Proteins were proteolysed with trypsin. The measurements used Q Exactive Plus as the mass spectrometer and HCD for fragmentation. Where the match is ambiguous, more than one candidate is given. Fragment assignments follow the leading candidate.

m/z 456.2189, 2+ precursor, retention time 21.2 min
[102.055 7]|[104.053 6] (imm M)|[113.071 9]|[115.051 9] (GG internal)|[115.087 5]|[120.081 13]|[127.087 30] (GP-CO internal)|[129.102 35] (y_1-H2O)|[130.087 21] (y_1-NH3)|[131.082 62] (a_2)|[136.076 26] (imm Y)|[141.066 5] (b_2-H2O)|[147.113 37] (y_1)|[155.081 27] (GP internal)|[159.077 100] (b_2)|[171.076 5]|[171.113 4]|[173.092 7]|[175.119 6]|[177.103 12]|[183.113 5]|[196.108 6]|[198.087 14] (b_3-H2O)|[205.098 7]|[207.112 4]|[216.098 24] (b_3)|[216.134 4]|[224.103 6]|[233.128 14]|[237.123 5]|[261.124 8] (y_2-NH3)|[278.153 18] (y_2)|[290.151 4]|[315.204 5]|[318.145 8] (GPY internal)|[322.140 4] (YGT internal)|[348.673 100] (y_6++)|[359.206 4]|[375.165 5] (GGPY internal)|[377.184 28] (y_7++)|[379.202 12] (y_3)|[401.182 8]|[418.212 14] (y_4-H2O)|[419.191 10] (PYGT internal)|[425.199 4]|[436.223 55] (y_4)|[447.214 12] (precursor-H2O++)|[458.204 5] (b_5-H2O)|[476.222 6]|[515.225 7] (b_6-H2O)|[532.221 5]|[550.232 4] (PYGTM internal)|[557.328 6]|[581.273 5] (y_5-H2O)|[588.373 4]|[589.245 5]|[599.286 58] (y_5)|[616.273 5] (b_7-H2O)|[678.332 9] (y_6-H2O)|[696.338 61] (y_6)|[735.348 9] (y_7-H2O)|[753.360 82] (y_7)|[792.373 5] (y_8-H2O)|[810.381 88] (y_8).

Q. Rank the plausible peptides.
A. TGGPYGTMK, very strong, 99%